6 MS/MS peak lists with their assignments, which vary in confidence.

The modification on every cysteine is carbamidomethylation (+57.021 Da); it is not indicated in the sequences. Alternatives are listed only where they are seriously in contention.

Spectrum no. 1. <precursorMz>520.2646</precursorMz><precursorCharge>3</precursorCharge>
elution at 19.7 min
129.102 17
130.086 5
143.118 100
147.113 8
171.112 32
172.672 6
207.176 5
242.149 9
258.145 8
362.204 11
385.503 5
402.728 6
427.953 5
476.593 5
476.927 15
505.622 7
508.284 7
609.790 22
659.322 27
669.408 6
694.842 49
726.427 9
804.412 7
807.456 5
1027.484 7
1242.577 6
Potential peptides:
1. AVAVAQRENEESQK: 0.90
Matched intensity: 76%
Source protein: Uncharacterized protein LOC113492040 (LOC113492040, A0A7E5VA15)
Marked peaks:
a2	143.118
y12 2+	694.842
b2	171.112
y11 2+	659.322
y10 2+	609.790
y1-H2O	129.102
y3	362.204
b3	242.149
y1	147.113
y2-NH3	258.145
b8-H2O	807.456
y1-NH3	130.086

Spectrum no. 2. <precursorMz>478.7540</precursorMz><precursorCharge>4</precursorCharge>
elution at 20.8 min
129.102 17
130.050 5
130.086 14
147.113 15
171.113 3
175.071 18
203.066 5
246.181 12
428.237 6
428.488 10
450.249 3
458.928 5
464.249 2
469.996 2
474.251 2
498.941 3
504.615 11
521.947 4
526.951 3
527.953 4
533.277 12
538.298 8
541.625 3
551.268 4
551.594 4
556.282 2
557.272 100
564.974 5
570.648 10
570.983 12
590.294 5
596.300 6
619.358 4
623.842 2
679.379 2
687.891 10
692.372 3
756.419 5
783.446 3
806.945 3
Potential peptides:
1. DSPTHHARNLPNRTPAK: 0.95
Matched intensity: 46%
Source protein: non-specific serine/threonine protein kinase (LOC113498080, A0A7E5VZN1)
Marked peaks:
a2	175.071
y1-H2O	129.102
y1	147.113
y1-NH3	130.086
y15 3+ M+1	570.983
y13 3+	504.615
y15 4+ M+1	428.488
y15 3+	570.648
y12 2+	687.891
y14 3+	538.298
y15 4+	428.237
y13 2+	756.419
y12 3+	458.928
b2	203.066
y11 2+	619.358
y7	783.446
y14 2+	806.945
y12-NH3 2+	679.379
parent-H2O 4+	474.251

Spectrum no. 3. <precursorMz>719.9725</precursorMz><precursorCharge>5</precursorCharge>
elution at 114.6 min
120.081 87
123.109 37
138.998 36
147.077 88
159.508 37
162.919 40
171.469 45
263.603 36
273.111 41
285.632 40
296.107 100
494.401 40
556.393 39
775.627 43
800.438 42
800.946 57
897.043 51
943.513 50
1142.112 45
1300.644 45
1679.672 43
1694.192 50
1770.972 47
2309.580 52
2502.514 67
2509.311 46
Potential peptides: unassigned

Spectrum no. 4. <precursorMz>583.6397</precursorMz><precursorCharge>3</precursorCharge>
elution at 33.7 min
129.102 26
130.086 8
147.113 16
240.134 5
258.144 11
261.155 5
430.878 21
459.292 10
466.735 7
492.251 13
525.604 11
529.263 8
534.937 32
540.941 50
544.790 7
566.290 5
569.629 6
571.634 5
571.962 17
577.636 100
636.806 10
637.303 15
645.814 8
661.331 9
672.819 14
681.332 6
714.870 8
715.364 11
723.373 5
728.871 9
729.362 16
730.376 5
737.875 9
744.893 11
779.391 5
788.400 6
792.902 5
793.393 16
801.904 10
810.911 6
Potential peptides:
1. FRELDRDRSDALQK: 0.95
Matched intensity: 58%
Source protein: SPARC-related modular calcium-binding protein 1 isoform X1 (LOC113493992, A0A7E5VHS4)
Marked peaks:
parent-H2O 3+	577.636
y1-H2O	129.102
y1	147.113
b13-NH3 2+	793.393
b12-NH3 2+	729.362
b10-NH3 2+	637.303
b11-NH3 2+	672.819
y2-NH3	258.144
b13 2+	801.904
b10-H2O 2+	636.806
y4	459.292
b5	661.331
b12 2+	737.875
b12-H2O 2+	728.871
y1-NH3	130.086
b10 2+	645.814
b8 2+	544.790
b7 2+	466.735
b11 2+	681.332
b13-H2O 2+	792.902
y12 2+	723.373

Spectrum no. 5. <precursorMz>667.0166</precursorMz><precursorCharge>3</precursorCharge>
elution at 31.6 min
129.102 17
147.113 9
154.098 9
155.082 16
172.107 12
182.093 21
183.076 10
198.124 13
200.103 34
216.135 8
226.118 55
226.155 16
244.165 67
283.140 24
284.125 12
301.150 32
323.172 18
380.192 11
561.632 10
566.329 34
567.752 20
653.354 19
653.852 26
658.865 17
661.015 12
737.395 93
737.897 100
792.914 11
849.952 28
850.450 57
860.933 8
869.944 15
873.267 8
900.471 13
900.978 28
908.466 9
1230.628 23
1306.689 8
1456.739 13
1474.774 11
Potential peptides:
1. QATPQPAPQREQTPPQPK: 0.90
Matched intensity: 82%
Source protein: BAG domain-containing protein Samui isoform X1 (LOC113494748, A0A7E5VL35)
Marked peaks:
y13 2+ M+1	737.897
y13 2+	737.395
y2	244.165
y15 2+ M+1	850.450
int. PQ	226.118
y5	566.329
b2	200.103
b3	301.150
y15 2+	849.952
y11 2+ M+1	653.852
b3-H2O	283.140
b2-H2O	182.093
y11 2+	653.354
int. PQP	323.172
y1-H2O	129.102
y2-H2O	226.155
b16-NH3 2+	869.944
int. PQ-CO	198.124
y13-NH3	1456.739
y16 2+	900.471
parent-H2O 3+	661.015
a2	172.107
b3-NH3	284.125
b4-H2O	380.192
y14-NH3 2+	792.914
b2-NH3	183.076
y1	147.113

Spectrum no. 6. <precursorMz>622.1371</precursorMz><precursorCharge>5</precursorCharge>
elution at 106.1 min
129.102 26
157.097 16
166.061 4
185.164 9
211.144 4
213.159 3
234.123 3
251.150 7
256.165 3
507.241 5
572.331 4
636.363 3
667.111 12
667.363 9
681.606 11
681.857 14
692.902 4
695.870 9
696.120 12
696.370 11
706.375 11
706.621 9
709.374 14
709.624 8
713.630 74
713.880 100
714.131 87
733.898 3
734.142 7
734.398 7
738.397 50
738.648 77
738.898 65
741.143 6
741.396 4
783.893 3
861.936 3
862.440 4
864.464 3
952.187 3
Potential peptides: not identified

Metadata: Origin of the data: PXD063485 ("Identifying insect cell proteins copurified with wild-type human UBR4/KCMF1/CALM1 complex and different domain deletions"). In terms of species, the sample is from Trichoplusia ni. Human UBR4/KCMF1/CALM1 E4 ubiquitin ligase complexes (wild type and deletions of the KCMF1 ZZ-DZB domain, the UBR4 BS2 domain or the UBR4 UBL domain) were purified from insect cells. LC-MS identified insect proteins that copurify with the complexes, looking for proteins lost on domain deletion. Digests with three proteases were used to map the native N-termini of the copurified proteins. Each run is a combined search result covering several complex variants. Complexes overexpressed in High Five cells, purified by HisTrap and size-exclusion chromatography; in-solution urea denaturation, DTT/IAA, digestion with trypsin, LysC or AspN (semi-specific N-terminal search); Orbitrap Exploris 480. Conditions of this sample: strain: High Five cells; material: purified recombinant human UBR4/KCMF1/CALM1 complex with copurified insect proteins; extract: HisTrap affinity and size-exclusion purification. Peptides were produced with trypsin as the protease. The mass spectrometer used was Orbitrap Exploris 480, with HCD as the fragmentation method.